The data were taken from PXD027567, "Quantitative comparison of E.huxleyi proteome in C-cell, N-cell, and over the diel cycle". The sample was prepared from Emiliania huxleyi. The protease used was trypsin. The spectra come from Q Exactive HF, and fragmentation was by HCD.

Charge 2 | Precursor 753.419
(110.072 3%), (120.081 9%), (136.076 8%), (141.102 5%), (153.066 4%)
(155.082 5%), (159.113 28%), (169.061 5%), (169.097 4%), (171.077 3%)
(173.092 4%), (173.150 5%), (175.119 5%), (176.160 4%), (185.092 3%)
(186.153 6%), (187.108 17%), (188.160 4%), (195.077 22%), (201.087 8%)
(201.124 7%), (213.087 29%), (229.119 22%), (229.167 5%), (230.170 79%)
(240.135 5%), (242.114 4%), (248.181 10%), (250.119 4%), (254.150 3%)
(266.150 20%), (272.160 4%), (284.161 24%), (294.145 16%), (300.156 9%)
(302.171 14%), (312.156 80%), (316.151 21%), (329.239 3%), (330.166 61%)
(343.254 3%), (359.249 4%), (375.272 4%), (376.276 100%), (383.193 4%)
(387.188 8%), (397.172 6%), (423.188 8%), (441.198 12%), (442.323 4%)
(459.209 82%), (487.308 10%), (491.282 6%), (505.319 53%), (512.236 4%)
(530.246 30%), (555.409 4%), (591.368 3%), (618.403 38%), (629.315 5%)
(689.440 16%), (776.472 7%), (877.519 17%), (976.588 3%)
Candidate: (ac)-TSVEAVTSALEK(tmt)
Estimated confidence: 0.99
Next best: nothing close
Molecular formula: C62[13C]4H113N14[15N]O24 | Matched intensity: 78% | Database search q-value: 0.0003 | Order not shown by the fragments: T1-V3
Peak labels: 159.113: int. SV-CO | 169.097: int. SV-H2O | 173.092: int. EA-CO | 187.108: int. SV | 201.087: int. EA | 201.124: int. VT | 213.087: b2-H2O | 229.119: int. VE | 230.170: intact tag | 254.150: int. AVT-H2O | 272.160: int. AVT | 300.156: int. VEA | 302.171: a3 | 312.156: b3-H2O | 316.151: int. SVE | 330.166: b3 | 359.249: y1-NH3 | 376.276: y1 | 387.188: int. SVEA | 441.198: b4-H2O | 459.209: b4 | 487.308: y2-H2O | 505.319: y2 | 512.236: b5-H2O | 530.246: b5 | 618.403: y3 | 629.315: b6 | 689.440: y4 | 776.472: y5 | 877.519: y6 | 976.588: y7